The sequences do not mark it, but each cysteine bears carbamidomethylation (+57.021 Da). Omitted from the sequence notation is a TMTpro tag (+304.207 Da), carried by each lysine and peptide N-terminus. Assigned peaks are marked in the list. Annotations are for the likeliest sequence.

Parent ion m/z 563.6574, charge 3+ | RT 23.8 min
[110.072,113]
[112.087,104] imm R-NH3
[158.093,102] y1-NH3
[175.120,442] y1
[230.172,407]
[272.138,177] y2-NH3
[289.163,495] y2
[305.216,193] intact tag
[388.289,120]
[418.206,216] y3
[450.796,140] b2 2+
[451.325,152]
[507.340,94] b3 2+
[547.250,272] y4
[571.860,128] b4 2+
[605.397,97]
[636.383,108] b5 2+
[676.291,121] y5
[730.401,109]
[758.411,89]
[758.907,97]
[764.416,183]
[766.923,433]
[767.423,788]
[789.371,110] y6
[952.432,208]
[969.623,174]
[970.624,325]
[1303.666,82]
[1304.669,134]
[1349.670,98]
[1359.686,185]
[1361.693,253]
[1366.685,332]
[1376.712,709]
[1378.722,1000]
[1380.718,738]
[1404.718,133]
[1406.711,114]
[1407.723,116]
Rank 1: KYIEEENR (firm, 99%)
Molecular formula: C62[13C]14H123N15[15N]4O23
Precursor error: +6.7 ppm
Matched intensity: 27%
Source protein: Multiple C2 and transmembrane domain-containing protein 1 (Mctp1, E9PV86)
Order not fixed by the main ion series: K1-Y2

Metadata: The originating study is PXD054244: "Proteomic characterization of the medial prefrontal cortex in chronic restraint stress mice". The sample analysed here came from Mus musculus. Sample details: material: medial prefrontal cortex. The digest was prepared with trypsin. Instrument: Orbitrap Fusion Lumos.